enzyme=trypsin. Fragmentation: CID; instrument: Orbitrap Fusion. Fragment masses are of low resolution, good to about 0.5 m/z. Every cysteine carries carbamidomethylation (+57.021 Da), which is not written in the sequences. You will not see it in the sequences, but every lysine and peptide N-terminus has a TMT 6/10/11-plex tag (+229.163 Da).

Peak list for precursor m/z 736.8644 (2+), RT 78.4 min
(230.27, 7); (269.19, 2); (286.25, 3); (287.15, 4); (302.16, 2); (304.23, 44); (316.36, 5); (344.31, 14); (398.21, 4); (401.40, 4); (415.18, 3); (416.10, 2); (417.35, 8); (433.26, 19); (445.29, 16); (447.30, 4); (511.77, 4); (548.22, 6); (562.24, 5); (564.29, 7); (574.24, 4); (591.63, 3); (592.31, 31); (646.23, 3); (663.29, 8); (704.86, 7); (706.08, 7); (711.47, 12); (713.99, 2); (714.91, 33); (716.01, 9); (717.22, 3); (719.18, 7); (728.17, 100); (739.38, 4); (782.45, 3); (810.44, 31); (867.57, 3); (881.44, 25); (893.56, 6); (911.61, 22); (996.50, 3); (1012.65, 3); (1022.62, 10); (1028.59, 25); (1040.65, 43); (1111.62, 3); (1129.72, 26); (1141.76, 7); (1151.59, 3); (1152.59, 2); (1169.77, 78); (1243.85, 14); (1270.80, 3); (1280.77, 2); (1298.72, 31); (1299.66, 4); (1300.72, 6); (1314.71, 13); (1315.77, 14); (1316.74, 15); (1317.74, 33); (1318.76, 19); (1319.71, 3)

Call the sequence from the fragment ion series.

Precursor record: m/z 736.8644 | charge 2+ | neutral mass 1471.714 Da.

y ions read from the C-terminal end; the starting point is water plus a proton (19.018):
y2 304.23: +285.21 = a gap that fits E + R, or V + W (order open)
y3 433.26: +129.03 = E
y4 562.24: +128.98 = E
y5 663.29: +101.05 = T
y7 881.44: +218.15 = a gap that fits A + F, or A + M(+15.99), or M + S (order open)
y8 1028.59: +147.15 = F
y9 1129.72: +101.13 = T
What remains between the final y ion and the whole peptide (MH+)? 343.00 = N with the terminal +229.16

b ladder, read from the N-terminal end, beginning with a proton (1.007):
b1 344.31: +343.30 = N with the terminal +229.16
b2 445.29: +100.98 = T
b3 592.31: +147.02 = F
b4 739.38: +147.07 = F
b5 810.44: +71.06 = A
b6 911.61: +101.17 = T
b7 1040.65: +129.04 = E
b8 1169.77: +129.12 = E
b9 1298.72: +128.95 = E
From the end of the b ladder to the whole peptide (MH+, less water): 155.99 = R

It matches NTFFATEEER, which is 1471.715 Da by calculation.

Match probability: 99%
Peaks accounted for: 286.25 is y2-H2O | 287.15 is y2-NH3 | 304.23 is y2 | 316.36 is a1 | 344.31 is b1 | 417.35 is a2 | 433.26 is y3 | 445.29 is b2 | 562.24 is y4 | 592.31 is b3 | 663.29 is y5 | 711.47 is a4 | 728.17 is prec-H2O^2 | 739.38 is b4 | 810.44 is b5 | 881.44 is y7 | 893.56 is b6-H2O | 911.61 is b6 | 1012.65 is a7 | 1022.62 is b7-H2O | 1028.59 is y8 | 1040.65 is b7 | 1111.62 is y9-H2O | 1129.72 is y9 | 1141.76 is a8 | 1151.59 is b8-H2O | 1169.77 is b8 | 1280.77 is b9-H2O | 1298.72 is b9 | 1299.66 is b9+i